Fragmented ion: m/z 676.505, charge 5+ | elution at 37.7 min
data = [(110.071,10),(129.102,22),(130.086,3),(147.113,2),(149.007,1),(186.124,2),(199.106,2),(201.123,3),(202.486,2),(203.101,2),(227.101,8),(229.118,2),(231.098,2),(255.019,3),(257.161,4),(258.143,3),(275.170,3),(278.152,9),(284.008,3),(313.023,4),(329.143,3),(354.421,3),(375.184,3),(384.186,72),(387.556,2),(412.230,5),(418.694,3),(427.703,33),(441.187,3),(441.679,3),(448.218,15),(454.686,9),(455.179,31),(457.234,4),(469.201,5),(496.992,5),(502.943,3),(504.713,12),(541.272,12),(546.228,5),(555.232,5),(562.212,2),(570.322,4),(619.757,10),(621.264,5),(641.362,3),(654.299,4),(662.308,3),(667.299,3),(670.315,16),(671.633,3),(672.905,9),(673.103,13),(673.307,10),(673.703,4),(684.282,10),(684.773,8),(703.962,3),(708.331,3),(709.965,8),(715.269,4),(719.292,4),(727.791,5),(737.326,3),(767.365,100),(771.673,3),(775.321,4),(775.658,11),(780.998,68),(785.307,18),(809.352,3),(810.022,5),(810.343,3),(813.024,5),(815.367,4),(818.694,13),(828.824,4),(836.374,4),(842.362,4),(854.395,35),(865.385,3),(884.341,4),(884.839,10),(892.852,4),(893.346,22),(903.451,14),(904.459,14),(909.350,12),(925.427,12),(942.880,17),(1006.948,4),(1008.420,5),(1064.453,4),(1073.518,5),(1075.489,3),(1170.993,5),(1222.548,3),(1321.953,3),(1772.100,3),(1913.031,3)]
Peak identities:
147.113: y1
275.170: y2
412.230: y3
541.272: y4
670.315: y5
767.365: y6
384.186: y6++
854.395: y7
427.703: y7++
925.427: y8
715.269: b6
909.350: b8
455.179: b8++
1008.420: b9
504.713: b9++
555.232: b10++
619.757: b11++
684.282: b12++
727.791: b13++
785.307: b14++
828.824: b15++
893.346: b16++
942.880: b17++
1006.948: b18++
671.633: b18+++
1170.993: b21++
780.998: b21+++
818.694: b22+++
842.362: b23+++
129.102: y1-H2O
130.086: y1-NH3
257.161: y2-H2O
258.143: y2-NH3
375.184: y6-H2O++
836.374: y7-H2O
418.694: y7-H2O++
546.228: b10-H2O++
719.292: b13-NH3++
884.341: b16-H2O++
884.839: b16-NH3++
672.905: precursor-H2O^5
673.103: precursor-NH3^5
199.106: internal-PE-CO
201.123: internal-VT
203.101: internal-TE-CO
227.101: internal-PE
229.118: internal-EV
231.098: internal-TE
329.143: internal-NVD
457.234: internal-KNVD
110.071: Imm-H
673.307: precursor-NH3^5 13C
Top hit: [Carbamyl]-TTSHMNGHVTEESDSEVKNVDLASPEEHQK
Confidence: 99%
Competing matches: none
Mods: carbamylation on the N-terminus | Monoisotopic mass: 3377.5066 Da | Explained intensity: 75% | Cleavages seen: 21 of 29 | Source protein: Protein PALS1 (PALS1, Q8N3R9) | Organism: Homo sapiens

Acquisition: Species: Homo sapiens. The enzyme used for digestion was trypsin. Fragmentation used: HCD.